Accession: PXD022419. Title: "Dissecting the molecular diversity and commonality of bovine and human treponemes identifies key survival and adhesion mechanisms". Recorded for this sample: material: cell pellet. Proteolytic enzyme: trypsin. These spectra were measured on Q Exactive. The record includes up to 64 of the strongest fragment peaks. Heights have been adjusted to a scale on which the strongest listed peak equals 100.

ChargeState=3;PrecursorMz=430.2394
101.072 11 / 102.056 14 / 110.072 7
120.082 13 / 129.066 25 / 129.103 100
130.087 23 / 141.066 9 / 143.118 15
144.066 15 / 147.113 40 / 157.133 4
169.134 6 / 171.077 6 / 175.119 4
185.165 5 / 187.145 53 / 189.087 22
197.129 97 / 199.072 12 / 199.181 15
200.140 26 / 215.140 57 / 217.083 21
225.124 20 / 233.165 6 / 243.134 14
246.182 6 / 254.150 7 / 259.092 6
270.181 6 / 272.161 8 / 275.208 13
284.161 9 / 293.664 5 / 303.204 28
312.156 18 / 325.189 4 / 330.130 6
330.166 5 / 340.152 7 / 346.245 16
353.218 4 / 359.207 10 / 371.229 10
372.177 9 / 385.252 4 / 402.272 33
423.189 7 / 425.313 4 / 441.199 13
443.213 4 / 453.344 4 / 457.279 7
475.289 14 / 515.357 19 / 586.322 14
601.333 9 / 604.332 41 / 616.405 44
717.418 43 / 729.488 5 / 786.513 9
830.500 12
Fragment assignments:
147.113  y1+ +K
275.208  y2+ +K
346.245  y3+ +A
475.289  y4+ +E
604.332  y5+ +E
717.418  y6+ +I
359.207  y6++
830.500  y7+ +L
243.134  b2+ +EL
129.103  y1-H2O+
130.087  y1-NH3+
457.279  y4-H2O+
586.322  y5-H2O+
293.664  y5-H2O++
225.124  b2-H2O+
340.152  b3-H2O+
441.199  b4-H2O+
102.056  a1+
215.140  a2+
330.166  a3+
330.130  int EEA
372.177  int IEE
443.213  int IEEA
Possible identities:
1) ELDTLIEEAKK [99%]
Molecular formula: C56H97N13O21 | Calculated monoisotopic mass: 1287.6922 Da | Mass error: +3.2 ppm | Matched intensity: 44% | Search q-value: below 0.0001 | Source protein: Transcription elongation factor GreA (greA, A0AA87NKW6) | Protein positions: 33-43
Looks chimeric with: AGLTIVGVK (2+, m/z 429.28): b2+ 129.066, y2+ 246.182, y3+ 303.204, y4+ 402.272, y5+ 515.357, y6+ 616.405, y7+ 729.488, y8+ 786.513